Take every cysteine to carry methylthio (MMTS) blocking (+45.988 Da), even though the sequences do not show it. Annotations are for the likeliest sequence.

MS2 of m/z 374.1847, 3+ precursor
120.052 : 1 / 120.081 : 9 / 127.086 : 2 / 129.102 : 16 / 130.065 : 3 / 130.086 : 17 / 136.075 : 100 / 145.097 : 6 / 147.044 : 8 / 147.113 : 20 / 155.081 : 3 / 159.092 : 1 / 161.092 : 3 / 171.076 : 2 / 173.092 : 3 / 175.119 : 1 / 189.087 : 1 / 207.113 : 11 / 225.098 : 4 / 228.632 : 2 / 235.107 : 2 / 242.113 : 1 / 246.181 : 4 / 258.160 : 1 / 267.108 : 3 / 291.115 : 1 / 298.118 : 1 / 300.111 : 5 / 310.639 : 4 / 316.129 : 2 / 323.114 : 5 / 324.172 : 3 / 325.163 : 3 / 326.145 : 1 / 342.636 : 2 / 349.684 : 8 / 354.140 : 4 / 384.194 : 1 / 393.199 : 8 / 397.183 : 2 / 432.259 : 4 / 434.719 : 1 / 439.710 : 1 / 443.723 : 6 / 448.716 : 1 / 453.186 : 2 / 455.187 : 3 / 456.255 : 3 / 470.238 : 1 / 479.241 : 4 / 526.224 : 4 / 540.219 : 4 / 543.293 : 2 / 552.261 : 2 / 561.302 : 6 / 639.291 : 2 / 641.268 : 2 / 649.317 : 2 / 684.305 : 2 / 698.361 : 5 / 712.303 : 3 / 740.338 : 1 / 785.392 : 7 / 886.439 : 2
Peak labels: y1 +K 147.11, y2 +V 246.18, y3 +W 432.26, y4 +E 561.30, y5 +H 698.36, y5++ 349.68, y6 +S 785.39, y6++ 393.20, y7 +T 886.44, y7++ 443.72, y8++ +A 479.24, b2 +YA 235.11, y1-H2O 129.10, y1-NH3 130.09, y4-H2O 543.29, y6-H2O++ 384.19, y7-H2O++ 434.72, y8-H2O++ 470.24, a2 207.11, internal-AT-CO 145.10, internal-AT-H2O 155.08, internal-TS-CO 161.09, internal-TS-H2O 171.08, internal-AT 173.09, internal-TS 189.09, internal-SH 225.10, internal-HE 267.11, internal-EW-H2O 298.12, internal-EW 316.13, internal-TSH 326.15, internal-SHE 354.14, internal-ATSH 397.18, internal-HEW 453.19, internal-TSHE 455.19, internal-SHEW 540.22, Imm-Y 136.08, Imm-W 159.09
Sequence: YATSHEWVK - 0.99
Calculated monoisotopic mass: 1119.5349 Da; Precursor mass error: -2.4 ppm; Intensity explained: 78%; Backbone bonds with an ion: 8 of 8; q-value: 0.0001; Source protein: Glycine cleavage system H protein (AXG93_1356s1060, A0A176WRY6); Protein positions: 44-52

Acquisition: The sample was sourced from Marchantia polymorpha. The protein sample was treated with trypsin for digestion. Instrument: Orbitrap Exploris 480, HCD.